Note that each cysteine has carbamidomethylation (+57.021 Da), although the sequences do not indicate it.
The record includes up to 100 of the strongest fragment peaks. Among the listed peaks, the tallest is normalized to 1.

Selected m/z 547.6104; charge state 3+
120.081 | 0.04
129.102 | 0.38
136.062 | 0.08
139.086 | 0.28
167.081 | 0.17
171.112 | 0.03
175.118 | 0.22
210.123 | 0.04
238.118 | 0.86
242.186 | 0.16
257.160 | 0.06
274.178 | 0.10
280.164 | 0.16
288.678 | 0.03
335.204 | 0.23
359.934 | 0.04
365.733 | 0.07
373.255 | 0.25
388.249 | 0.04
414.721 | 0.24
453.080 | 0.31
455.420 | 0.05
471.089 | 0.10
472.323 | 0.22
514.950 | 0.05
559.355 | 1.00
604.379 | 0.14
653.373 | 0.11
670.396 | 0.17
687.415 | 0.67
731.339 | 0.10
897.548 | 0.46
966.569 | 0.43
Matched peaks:
mz,ion
559.355,y5
238.118,b3-H3PO4
687.415,y6
897.548,y8
966.569,y9-H3PO4
373.255,y3
335.204,y6-H2O++
472.323,y4
175.118,y1
167.081,b2-H3PO4
242.186,int LK
604.379,y11-H3PO4++
257.160,y2-NH3
514.950,precursor-H3PO4+++
Possible sequences:
* S[Phospho]PALKS[Phospho]PLQSVVVR	99%
PTMs: phosphorylation on S1 and phosphorylation on S6; Chemical formula: C66H119N19O25P2; Theoretical neutral mass: 1639.8100 Da; Precursor mass error: -0.4 ppm; Organism: Homo sapiens; Neutral mass: 1639.809 Da; Residues whose order the peaks leave open: S1-S6, P7-L8

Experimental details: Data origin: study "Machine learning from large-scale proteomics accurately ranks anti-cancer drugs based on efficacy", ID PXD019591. Sample from Homo sapiens. Recorded for this sample: material: cancer cell line. The peptides come from proteins digested with trypsin. The peptides were measured on Q Exactive Plus.